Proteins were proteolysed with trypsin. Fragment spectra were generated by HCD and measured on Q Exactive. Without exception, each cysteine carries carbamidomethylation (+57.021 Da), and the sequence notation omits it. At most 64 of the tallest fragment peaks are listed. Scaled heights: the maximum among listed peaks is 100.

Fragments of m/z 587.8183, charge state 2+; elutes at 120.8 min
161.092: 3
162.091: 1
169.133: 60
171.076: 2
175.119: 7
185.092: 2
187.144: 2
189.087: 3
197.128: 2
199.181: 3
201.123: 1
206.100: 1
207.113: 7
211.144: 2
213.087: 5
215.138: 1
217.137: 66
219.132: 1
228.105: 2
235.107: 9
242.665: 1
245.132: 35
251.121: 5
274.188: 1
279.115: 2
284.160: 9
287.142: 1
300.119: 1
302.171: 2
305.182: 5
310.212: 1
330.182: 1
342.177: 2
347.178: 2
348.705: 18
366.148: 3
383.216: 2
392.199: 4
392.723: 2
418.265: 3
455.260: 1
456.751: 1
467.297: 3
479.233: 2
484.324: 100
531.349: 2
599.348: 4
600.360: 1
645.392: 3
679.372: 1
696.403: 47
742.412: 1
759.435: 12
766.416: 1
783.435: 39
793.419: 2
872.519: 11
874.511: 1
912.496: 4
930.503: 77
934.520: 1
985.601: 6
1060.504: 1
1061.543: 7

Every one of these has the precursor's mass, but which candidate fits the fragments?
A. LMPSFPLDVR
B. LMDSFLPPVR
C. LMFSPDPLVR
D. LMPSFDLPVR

Choice C (LMFSPDPLVR). Matched ions (b and y): 6 for A, 5 for B, 12 for C and 7 for D.

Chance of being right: 99%
Peaks accounted for:
ion	m/z
y1	175.119
internal SP	185.092
internal FS-CO	207.113
internal PL	211.144
internal PD	213.087
a2	217.137
internal FS	235.107
b2	245.132
internal MF-CO	251.121
y2	274.188
internal MF	279.115
internal SPD	300.119
internal PLV	310.212
y6++	348.705
internal MFS	366.148
y7-H2O++	383.216
b3	392.199
y8-H2O++	456.751
y4-NH3	467.297
b4	479.233
y4	484.324
y5	599.348
y6-NH3	679.372
y6	696.403
y7	783.435
y8-H2O	912.496
y8	930.503
y9	1061.543